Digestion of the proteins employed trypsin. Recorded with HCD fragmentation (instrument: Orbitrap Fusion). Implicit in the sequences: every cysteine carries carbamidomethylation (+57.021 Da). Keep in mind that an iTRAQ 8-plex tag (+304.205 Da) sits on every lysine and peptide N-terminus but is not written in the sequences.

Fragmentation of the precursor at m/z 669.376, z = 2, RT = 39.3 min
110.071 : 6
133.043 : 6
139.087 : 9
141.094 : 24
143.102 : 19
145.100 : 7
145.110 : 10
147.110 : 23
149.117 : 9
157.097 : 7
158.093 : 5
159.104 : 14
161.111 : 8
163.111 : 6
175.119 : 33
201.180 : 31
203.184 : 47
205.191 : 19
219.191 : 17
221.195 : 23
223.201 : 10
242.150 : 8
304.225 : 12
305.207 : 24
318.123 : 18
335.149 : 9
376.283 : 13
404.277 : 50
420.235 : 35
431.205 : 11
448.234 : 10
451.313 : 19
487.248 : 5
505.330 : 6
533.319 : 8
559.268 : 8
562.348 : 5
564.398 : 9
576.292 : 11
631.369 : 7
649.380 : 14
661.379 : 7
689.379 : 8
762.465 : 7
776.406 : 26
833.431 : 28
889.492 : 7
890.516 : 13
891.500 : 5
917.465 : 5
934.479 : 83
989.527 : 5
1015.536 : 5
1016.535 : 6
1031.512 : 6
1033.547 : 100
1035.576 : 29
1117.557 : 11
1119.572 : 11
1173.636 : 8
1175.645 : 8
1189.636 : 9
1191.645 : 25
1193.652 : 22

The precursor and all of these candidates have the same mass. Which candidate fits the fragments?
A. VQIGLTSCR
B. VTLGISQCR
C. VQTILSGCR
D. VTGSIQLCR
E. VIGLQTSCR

VTGSIQLCR, option D. Ion matches (b and y): 4 for A, 6 for B, 4 for C, 14 for D and 4 for E.

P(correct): 0.99
Peak identities:
133.043 imm(C(cam))
158.093 y1-NH3
175.119 y1
318.123 y2-NH3
335.149 y2
376.283 a1
404.277 b1
431.205 y3-NH3
448.234 y3
505.330 b2
559.268 y4-NH3
562.348 b3
576.292 y4
631.369 b4-H2O
649.380 b4
689.379 y5
762.465 b5
776.406 y6
833.431 y7
890.516 b6
917.465 y8-NH3
934.479 y8